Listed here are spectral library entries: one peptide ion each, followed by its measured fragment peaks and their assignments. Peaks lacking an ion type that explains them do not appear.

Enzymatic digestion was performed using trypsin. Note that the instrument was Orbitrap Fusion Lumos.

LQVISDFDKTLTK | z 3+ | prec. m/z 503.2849
-----
129.102	71 y1-H2O
130.085	24 y1-NH3
147.112	51 y1
225.122	19 b2-NH3
242.149	50 b2
248.160	15 y2
527.774	42 y9²⁺
584.318	26 y10²⁺
633.850	16 y11²⁺
689.367	32 y12-NH3²⁺
852.482	18 y7
967.504	18 y8
1054.541	100 y9
-----
Estimated probability: 99%

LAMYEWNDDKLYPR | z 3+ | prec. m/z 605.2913
-----
157.133	78 a2
159.091	33 immonium W
175.090	12 internal AM-CO
175.119	19 y1
185.128	67 b2
203.085	9 internal AM
255.145	11 y2-NH3
265.118	25 internal YE-CO
267.116	66 internal MY-CO
272.172	61 y2
293.113	27 internal YE
295.111	23 internal MY
424.154	20 internal MYE
435.235	53 y3
510.758	19 y8²⁺
548.318	43 y4
595.285	19 y9-NH3²⁺
659.313	42 y10-H2O²⁺
668.319	57 y10²⁺
676.412	44 y5
749.849	82 y11²⁺
791.438	37 y6
815.370	47 y12²⁺
850.890	35 y13²⁺
906.465	46 y7
1003.483	19 y8-NH3
1020.508	100 y8
1189.562	16 y9-NH3
1206.585	86 y9
1317.617	9 y10-H2O
1318.608	9 y10-NH3
1335.626	47 y10
1498.689	19 y11
-----
Estimated probability: 99%

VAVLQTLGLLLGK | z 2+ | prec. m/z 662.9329
-----
129.102	33 y1-H2O
143.118	33 a2
147.112	22 y1
171.112	100 b2
185.164	23 internal VL-CO
187.107	19 y2-NH3
187.144	13 internal TL-CO
197.128	10 internal TL-H2O
204.134	29 y2
213.158	16 internal VL
215.139	16 internal TL
242.150	23 internal LQ
270.181	67 b3
284.197	18 internal AVL
317.218	24 y3
341.218	8 internal VLQ
397.282	8 internal LGLL
430.302	27 y4
462.794	9 y9-H2O²⁺
600.408	43 y6
713.490	25 y7
814.538	63 y8
924.585	12 y9-H2O
925.573	30 y9-NH3
942.596	51 y9
1055.681	62 y10
1154.753	15 y11
-----
Estimated probability: 99%

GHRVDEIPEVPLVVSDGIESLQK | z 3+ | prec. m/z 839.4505
-----
183.149	54 internal IP-CO
185.164	12 internal LV-CO
199.107	16 internal PE-CO
201.123	23 internal SL
211.144	71 internal IP
213.159	11 internal LV
227.103	46 internal PE
258.143	14 y2-NH3
275.172	14 y2
310.213	32 internal VPL
326.170	23 internal PEV
452.733	17 b8²⁺
475.286	20 y4
517.258	28 b9²⁺
565.282	15 b5
566.789	12 b10²⁺
567.295	12 b10²⁺ 13C
604.324	15 y5
615.317	18 b11²⁺
666.328	11 a6
694.327	56 b6
774.436	36 y7
779.409	16 a7
807.413	75 b7
889.452	11 y8
976.496	52 y9
1005.507	24 a9
1033.505	100 b9
1075.563	52 y10
1104.575	42 a10
1132.573	81 b10
1174.626	28 y11
1384.752	36 y13
-----
Estimated probability: 99%